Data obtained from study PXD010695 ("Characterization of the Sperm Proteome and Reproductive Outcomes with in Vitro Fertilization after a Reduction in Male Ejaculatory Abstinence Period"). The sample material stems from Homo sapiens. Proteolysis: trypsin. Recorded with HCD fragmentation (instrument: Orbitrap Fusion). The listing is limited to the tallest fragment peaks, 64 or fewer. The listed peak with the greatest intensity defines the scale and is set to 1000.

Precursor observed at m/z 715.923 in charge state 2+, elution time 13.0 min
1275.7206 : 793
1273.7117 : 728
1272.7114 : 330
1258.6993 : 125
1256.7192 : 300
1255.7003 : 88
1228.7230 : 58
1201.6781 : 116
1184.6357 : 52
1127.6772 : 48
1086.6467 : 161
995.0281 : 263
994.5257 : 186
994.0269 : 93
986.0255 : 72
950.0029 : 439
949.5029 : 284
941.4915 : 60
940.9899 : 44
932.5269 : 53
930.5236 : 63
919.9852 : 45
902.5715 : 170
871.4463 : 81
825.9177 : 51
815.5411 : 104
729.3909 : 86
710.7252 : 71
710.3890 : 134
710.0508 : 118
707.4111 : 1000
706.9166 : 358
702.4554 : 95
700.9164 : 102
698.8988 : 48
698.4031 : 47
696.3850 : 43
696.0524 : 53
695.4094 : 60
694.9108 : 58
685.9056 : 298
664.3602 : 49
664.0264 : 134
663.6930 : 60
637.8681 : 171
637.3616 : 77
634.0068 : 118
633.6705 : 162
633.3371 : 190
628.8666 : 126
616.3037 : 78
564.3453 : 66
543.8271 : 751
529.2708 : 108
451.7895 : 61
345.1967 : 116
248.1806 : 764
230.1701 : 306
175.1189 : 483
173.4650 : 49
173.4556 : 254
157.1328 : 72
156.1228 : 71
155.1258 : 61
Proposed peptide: [+229.1629]-DK[+229.1629]LSPQER (almost certain)
Molecular formula: C56[13C]8H109N15[15N]2O19 | Monoisotopic mass: 1429.8295 Da | Backbone bonds with an ion: 6 of 7 | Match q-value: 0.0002 | Measured neutral mass: 1429.831 Da | Stretches of unproven order: P5-Q6
Marked peaks:
1275.7206 : 793 none
1273.7117 : 728 none
1272.7114 : 330 none
1258.6993 : 125 none
1256.7192 : 300 b7
1255.7003 : 88 none
1228.7230 : 58 a7
1201.6781 : 116 none
1184.6357 : 52 none
1127.6772 : 48 b6
1086.6467 : 161 y7
995.0281 : 263 none
994.5257 : 186 none
994.0269 : 93 none
986.0255 : 72 none
950.0029 : 439 none
949.5029 : 284 none
941.4915 : 60 none
940.9899 : 44 none
932.5269 : 53 none
930.5236 : 63 none
919.9852 : 45 none
902.5715 : 170 b4
871.4463 : 81 none
825.9177 : 51 none
815.5411 : 104 b3
729.3909 : 86 y6
710.7252 : 71 none
710.3890 : 134 none
710.0508 : 118 none
707.4111 : 1000 precursor-NH3(2+)
706.9166 : 358 precursor-H2O(2+)
702.4554 : 95 b2
700.9164 : 102 none
698.8988 : 48 none
698.4031 : 47 none
696.3850 : 43 none
696.0524 : 53 none
695.4094 : 60 none
694.9108 : 58 none
685.9056 : 298 none
664.3602 : 49 none
664.0264 : 134 none
663.6930 : 60 none
637.8681 : 171 none
637.3616 : 77 none
634.0068 : 118 none
633.6705 : 162 none
633.3371 : 190 none
628.8666 : 126 b7(2+)
616.3037 : 78 y5
564.3453 : 66 b6(2+)
543.8271 : 751 y7(2+)
529.2708 : 108 y4
451.7895 : 61 b4(2+)
345.1967 : 116 b1
248.1806 : 764 none
230.1701 : 306 whole tag
175.1189 : 483 y1
173.4650 : 49 none
173.4556 : 254 none
157.1328 : 72 none
156.1228 : 71 none
155.1258 : 61 none